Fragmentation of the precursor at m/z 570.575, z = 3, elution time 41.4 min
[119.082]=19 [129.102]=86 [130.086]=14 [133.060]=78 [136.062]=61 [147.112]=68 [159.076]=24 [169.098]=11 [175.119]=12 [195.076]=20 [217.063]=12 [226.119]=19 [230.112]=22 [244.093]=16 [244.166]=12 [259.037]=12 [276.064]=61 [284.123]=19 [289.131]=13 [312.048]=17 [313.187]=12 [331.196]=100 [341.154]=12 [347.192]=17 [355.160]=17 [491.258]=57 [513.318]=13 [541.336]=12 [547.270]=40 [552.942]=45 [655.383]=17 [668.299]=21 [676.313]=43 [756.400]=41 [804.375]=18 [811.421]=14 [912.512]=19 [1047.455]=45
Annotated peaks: y1 at 147.112; y3 at 347.192; y5 at 547.270; y6 at 676.313; y8 at 804.375; y11 at 1047.455; y13++ at 668.299; b2 at 276.064; y1-H2O at 129.102; y1-NH3 at 130.086; int. GGE at 244.093
Matches: {"DC[Carbamidomethyl]VC[Carbamidomethyl]KGGEGAEAEAEK": "very strong, 99%"}
Calculated mass: 1708.7033 Da | Explained intensity: 38% | Bond coverage: 8 of 15 | Protein: Metallothionein (MT3, F7C8V1) | Organism: Macaca mulatta | Neutral mass: 1708.703 Da | Stretches of unproven order: D1-C2, C4-K5, G6-E8, G9-A10, A12-E13, A14-E15

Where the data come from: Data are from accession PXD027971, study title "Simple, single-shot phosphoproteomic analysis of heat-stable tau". Species in the dataset: Macaca mulatta and Rattus norvegicus. The digest was prepared with trypsin. Run on Q Exactive.